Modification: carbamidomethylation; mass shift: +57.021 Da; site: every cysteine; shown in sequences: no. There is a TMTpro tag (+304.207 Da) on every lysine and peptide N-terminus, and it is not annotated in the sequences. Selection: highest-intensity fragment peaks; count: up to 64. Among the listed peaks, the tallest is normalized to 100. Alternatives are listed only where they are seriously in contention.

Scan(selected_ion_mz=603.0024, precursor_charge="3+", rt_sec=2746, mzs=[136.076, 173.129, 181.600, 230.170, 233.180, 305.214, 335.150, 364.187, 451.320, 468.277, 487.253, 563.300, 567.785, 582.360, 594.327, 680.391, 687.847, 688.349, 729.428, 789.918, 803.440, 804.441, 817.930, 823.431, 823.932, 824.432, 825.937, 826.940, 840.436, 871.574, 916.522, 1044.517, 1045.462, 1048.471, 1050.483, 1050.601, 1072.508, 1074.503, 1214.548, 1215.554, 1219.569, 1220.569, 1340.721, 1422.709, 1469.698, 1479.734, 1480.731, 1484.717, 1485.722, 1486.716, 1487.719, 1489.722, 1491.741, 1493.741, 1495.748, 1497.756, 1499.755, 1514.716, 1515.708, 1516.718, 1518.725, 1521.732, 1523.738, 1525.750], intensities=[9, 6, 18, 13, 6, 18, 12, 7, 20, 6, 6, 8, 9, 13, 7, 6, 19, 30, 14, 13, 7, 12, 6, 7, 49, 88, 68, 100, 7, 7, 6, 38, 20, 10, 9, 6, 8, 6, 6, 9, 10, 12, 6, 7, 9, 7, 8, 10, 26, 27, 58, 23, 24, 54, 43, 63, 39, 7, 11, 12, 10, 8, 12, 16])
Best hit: unidentified
Observed mass: 1805.985 Da

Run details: The sample analysed here came from Mus musculus. For digestion, trypsin was used. Instrument used: Orbitrap Eclipse. Fragmentation used: HCD.